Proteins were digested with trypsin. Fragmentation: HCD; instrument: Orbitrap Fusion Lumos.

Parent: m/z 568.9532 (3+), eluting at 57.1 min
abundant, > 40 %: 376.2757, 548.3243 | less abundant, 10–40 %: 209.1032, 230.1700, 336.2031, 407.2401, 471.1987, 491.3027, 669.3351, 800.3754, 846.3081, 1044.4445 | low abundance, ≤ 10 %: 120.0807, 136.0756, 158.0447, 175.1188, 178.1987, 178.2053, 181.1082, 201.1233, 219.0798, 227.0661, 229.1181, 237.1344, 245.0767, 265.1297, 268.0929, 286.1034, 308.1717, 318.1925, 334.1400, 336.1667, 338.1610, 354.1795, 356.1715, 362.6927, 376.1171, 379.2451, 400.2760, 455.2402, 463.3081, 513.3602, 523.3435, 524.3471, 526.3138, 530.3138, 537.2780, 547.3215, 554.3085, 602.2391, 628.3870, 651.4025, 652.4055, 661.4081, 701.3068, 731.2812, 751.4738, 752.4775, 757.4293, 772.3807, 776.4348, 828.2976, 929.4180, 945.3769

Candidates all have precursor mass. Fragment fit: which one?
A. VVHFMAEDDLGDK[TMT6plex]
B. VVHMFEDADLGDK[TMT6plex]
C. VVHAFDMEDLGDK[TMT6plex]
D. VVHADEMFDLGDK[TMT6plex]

C = VVHAFDMEDLGDK[TMT6plex]. Count of matched b and y ions: 8 for A, 8 for B, 12 for C and 9 for D.

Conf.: 0.99
Peak annotations: 548.3243 -> y(3) | 376.2757 -> y(1) | 669.3351 -> b(6) | 336.2031 -> b(3) | 491.3027 -> y(2) | 1044.4445 -> b(9) | 407.2401 -> b(4) | 230.1700 -> cleaved tag | 471.1987 -> HAFD internal | 800.3754 -> b(7) | 209.1032 -> HA internal | 201.1233 -> DL-CO internal | 661.4081 -> y(4) | 776.4348 -> y(5) | 554.3085 -> b(5) | 929.4180 -> b(8) | 120.0807 -> immonium F | 227.0661 -> ED-H2O internal | 318.1925 -> b(3)-H2O | 530.3138 -> y(3)-H2O | 181.1082 -> HA-CO internal | 308.1717 -> VHA internal | 356.1715 -> HAF internal | 237.1344 -> VH internal | 245.0767 -> ED internal | 526.3138 -> a(5) | 772.3807 -> a(7) | 376.1171 -> DME internal | 379.2451 -> a(4) | 334.1400 -> AFD internal | 455.2402 -> VHAF internal | 229.1181 -> DL internal